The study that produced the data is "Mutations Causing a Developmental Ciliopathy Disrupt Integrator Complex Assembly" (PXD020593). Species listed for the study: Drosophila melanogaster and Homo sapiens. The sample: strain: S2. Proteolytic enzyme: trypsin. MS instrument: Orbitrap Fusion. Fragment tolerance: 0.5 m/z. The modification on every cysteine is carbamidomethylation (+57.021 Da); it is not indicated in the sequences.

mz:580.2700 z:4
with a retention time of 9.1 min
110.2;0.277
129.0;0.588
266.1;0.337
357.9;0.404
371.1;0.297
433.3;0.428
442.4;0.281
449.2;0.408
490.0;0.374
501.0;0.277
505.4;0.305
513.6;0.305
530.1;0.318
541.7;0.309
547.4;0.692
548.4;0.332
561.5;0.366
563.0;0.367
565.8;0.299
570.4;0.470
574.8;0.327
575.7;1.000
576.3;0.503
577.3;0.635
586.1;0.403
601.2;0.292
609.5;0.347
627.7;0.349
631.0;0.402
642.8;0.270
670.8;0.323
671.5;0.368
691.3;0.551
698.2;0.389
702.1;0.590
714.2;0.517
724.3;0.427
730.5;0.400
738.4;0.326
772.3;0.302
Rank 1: HQQHQQHYGGSGTTGHTMVAR
Reliability: probable, 90%
Close rivals: nothing close
PTMs: none | Precursor mass error: -0.4 ppm | Intensity explained: 17% | Order not fixed by the main ion series: H1-Q2, H4-H7, Y8-G10, S11-G15, T17-R21
Interpreted peaks: [(577.3, "y5"), (714.2, "y6"), (698.2, "y14 2+"), (266.1, "b2"), (601.2, "b10 2+"), (110.2, "immonium H"), (642.8, "y18 3+")]